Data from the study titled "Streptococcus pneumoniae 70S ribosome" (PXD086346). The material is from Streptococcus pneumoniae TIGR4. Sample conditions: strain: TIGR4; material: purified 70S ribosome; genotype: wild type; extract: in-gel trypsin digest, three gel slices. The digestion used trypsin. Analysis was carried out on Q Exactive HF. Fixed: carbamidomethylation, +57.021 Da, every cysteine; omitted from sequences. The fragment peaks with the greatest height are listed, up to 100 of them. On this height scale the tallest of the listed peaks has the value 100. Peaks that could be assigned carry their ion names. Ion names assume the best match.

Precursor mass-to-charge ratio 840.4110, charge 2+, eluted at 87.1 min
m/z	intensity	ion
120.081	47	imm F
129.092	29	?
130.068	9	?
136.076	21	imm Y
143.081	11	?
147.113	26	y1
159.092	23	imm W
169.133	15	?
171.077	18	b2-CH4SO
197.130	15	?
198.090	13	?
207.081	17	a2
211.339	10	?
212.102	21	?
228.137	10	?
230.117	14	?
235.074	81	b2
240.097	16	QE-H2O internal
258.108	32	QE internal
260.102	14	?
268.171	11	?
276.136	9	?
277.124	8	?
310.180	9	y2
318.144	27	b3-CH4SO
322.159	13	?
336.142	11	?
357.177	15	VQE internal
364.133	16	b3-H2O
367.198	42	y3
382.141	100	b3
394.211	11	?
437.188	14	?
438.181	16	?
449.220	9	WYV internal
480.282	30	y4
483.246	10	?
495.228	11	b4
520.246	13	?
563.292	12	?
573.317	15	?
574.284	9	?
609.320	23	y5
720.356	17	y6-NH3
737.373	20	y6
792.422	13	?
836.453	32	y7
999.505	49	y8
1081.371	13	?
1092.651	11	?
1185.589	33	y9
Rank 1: M(ox)SFLWYVQEIGYK (very high, 99%)
Modifications: oxidation on M1
Calculated mass: 1678.8065 Da
Precursor mass error: +0.6 ppm
Explained intensity: 67%
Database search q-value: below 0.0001
Protein's organism: Streptococcus pneumoniae
Precursor neutral mass: 1678.807 Da